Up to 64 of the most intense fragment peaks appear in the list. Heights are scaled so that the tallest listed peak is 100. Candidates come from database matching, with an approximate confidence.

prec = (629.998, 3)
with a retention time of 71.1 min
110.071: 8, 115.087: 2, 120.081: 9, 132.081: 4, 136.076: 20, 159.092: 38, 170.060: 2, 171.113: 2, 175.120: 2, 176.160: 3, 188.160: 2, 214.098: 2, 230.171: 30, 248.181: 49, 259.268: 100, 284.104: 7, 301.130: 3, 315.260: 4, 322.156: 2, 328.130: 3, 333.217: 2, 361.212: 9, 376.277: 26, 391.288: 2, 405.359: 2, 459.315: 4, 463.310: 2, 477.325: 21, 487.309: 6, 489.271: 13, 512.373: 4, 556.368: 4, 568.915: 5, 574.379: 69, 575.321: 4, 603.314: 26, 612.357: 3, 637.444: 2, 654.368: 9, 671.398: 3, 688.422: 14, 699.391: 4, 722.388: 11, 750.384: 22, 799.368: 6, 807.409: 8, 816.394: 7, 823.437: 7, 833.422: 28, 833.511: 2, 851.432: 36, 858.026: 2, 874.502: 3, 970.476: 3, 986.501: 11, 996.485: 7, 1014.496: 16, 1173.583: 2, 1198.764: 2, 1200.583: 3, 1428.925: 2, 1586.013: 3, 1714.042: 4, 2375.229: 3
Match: [TMT6plex]-MQNFTYWNPTK[TMT6plex]
Certainty: 0.99
PTMs: a TMT 6/10/11-plex tag on the N-terminus and a TMT 6/10/11-plex tag on K11
Molecular formula: C82[13C]8H132N18[15N]2O22S
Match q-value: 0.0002
Source protein: Probable NADH-dependent butanol dehydrogenase 1 (yugJ, O05239)
Taxon: Bacillus subtilis
Assigned peaks:
574.379 y3+
159.092 imm(W)
851.432 b5+
230.171 intact tag
833.422 b5-H2O+
376.277 y1+
603.314 b3+
750.384 b4+
477.325 y2+
136.076 imm(Y)
1014.496 b6+
688.422 y4+
489.271 b2+
986.501 a6+
722.388 a4+
361.212 b1+
120.081 imm(F)
823.437 a5+
996.485 b6-H2O+
459.315 y2-H2O+
575.321 a3+
556.368 y3-H2O+
671.398 y4-NH3+
1200.583 b7+
301.130 int. WN
874.502 y5+
333.217 a1+

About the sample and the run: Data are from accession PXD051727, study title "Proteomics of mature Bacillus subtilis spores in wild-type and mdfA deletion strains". The biological source of the sample is Bacillus subtilis PY79. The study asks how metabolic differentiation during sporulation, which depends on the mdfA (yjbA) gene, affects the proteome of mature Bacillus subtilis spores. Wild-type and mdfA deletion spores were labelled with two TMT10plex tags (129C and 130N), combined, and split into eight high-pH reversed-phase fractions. Recorded for this sample: strain: PY79; material: mature spores; extract: high pH reversed-phase peptide fraction; fraction: 8. The protein sample was treated with trypsin for digestion. The instrument in this experiment was Orbitrap Fusion.